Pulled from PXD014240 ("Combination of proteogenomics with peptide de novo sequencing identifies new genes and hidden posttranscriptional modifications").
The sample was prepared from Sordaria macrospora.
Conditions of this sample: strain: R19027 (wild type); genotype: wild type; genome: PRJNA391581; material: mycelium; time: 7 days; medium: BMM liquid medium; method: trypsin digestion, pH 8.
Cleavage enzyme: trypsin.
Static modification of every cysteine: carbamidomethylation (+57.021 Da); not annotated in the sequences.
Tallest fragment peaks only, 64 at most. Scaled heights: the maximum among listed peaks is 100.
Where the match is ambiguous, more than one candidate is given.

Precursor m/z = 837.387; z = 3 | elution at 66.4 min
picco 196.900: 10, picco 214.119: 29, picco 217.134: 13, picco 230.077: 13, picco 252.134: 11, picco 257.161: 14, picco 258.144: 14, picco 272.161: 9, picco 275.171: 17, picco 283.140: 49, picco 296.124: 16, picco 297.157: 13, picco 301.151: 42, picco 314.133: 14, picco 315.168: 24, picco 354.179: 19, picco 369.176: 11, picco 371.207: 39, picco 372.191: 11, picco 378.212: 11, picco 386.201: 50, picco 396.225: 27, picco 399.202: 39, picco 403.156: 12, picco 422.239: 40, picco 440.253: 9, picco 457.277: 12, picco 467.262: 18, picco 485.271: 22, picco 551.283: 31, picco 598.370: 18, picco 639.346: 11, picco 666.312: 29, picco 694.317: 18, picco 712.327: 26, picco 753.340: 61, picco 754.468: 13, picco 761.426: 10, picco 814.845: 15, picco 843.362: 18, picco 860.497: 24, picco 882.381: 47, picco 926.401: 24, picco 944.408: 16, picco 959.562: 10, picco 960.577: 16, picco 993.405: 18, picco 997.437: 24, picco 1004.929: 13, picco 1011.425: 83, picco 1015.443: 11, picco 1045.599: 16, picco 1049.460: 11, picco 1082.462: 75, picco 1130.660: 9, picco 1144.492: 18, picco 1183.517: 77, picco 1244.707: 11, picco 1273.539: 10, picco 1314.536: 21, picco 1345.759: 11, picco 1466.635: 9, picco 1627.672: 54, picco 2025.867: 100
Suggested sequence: VNSIAPGPFPSEMTAEESDEFQK 99%
Mods: none | Calculated mass: 2509.1319 Da | Share of listed intensity explained: 68% | Backbone bonds with an ion: 14 of 22 | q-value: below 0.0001 | Source protein: Uncharacterized protein (SMACR_06851, A0A8S8ZPC3) | Protein positions: 288-310 | Organism: Sordaria macrospora
Marked peaks: 214.119 = b2 | 252.134 = int. PGP | 257.161 = y2-18 | 258.144 = y2-17 | 272.161 = int. SIA | 275.171 = y2 | 283.140 = b3-18 | 296.124 = int. PSE-18 | 297.157 = int. NSI-18 | 301.151 = b3 | 314.133 = int. PSE | 315.168 = int. NSI | 386.201 = int. NSIA | 396.225 = b4-18 | 399.202 = int. PGPF | 422.239 = y3 | 457.277 = a5 | 467.262 = b5-18 | 485.271 = b5 | 551.283 = y4 | 639.346 = b7 | 666.312 = y5 | 753.340 = y6 | 882.381 = y7 | 993.405 = y8-18 | 1004.929 = y18-17^2+ | 1011.425 = y8 | 1082.462 = y9 | 1183.517 = y10 | 1627.672 = y14 | 2025.867 = y18